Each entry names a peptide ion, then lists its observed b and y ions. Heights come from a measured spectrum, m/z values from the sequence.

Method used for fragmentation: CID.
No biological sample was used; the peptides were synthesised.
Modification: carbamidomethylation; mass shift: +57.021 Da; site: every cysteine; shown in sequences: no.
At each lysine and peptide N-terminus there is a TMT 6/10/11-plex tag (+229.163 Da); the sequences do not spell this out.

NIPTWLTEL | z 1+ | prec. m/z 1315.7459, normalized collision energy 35
457.30 48 b2
554.35 3 b3
655.40 22 b4
661.36 1 y5
841.48 61 b5
859.46 23 y7
954.56 84 b6
972.54 11 y8
1055.61 48 b7
1184.65 100 b8

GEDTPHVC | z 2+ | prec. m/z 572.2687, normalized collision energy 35
179.05 2 y1
278.12 8 y2
307.14 1 y5++
415.18 8 y3
416.23 7 b2
429.18 2 y7++
433.71 100 b6++
483.25 48 b7++
512.23 8 y4
531.26 26 b3
613.28 11 y5
632.31 12 b4
728.30 2 y6
729.36 3 b5
857.35 1 y7
866.42 13 b6

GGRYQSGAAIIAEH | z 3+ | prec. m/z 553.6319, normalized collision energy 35
285.12 1 y2
356.16 2 y3
469.24 2 y4
498.76 1 y10++
503.77 2 b8++
539.29 7 b9++
582.32 2 y5
595.83 23 b10++
652.37 30 b11++
653.36 8 y6
686.85 1 y13++
687.89 36 b12++
752.41 100 b13++

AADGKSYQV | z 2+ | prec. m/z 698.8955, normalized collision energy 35
301.21 10 b1
372.24 8 b2
451.28 11 b5++
487.27 100 b3
494.80 12 b6++
544.29 2 b4
576.33 32 b7++
640.36 56 b8++
853.50 2 y5
901.55 2 b5
910.52 99 y6
988.58 1 b6
1025.55 10 y7
1096.58 14 y8
1151.65 2 b7

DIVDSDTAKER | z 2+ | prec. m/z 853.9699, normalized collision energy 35
345.20 27 b1
417.26 8 y5++
458.28 17 b2
518.29 17 y7++
557.35 15 b3
575.80 2 y8++
625.33 2 y9++
661.42 3 y3
672.38 100 b4
681.87 59 y10++
702.39 4 b9++
732.46 6 y4
759.41 4 b5
766.91 14 b10++
833.50 79 y5
874.44 54 b6
948.53 5 y6
975.48 7 b7
1035.56 87 y7
1046.52 2 b8
1150.59 18 y8
1249.66 16 y9
1362.74 12 y10
1403.78 2 b9
1532.82 12 b10

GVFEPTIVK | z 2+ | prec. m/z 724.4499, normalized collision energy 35
287.19 12 b1
376.28 38 y1
386.26 24 b2
475.34 21 y2
533.33 23 b3
588.43 9 y3
662.37 90 b4
689.48 7 y4
759.42 4 b5
786.53 100 y5
860.47 8 b6
915.57 15 y6
973.56 15 b7
1062.64 28 y7
1072.62 22 b8
1161.71 4 y8